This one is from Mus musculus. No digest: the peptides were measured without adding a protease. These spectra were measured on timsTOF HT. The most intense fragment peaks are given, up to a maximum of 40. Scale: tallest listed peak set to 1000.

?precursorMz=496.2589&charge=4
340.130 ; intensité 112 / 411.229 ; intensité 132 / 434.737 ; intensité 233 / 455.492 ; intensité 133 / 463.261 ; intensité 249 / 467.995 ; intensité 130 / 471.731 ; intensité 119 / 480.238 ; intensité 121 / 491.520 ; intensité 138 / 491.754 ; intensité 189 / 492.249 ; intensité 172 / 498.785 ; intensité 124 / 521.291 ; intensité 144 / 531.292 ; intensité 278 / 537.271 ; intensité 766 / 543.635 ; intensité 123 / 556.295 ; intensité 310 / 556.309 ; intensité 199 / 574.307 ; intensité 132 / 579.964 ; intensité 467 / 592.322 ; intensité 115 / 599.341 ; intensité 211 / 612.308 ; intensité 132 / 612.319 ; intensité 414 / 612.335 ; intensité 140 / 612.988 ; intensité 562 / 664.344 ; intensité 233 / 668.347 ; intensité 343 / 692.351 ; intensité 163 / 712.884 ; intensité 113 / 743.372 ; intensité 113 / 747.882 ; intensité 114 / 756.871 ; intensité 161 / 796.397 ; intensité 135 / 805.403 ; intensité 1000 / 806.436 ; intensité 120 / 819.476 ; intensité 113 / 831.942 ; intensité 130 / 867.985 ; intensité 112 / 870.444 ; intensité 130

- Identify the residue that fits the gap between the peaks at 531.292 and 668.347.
  The gap is 137.055, which matches histidine (H), residue mass 137.059.

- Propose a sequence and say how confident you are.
  FPKPEGSQDKSLHNREL
Confidence: 0.99
Other contenders: none

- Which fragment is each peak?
  531.292 → y4
668.347 → y5
434.737 → y7^2+
498.785 → y8^2+
556.295 → y9^2+
692.351 → y12^2+
756.871 → y13^2+
805.403 → y14^2+
537.271 → y14^3+
579.964 → y15^3+
612.319 → y16^3+
743.372 → b7
747.882 → y13-18^2+
796.397 → y14-18^2+
491.754 → precursor-18^4+
521.291 → int. LHNR

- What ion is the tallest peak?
  m/z: 805.403 | Ion: y14^2+ | Description: the last 14 residues (PEGSQDKSLHNREL), charge 2+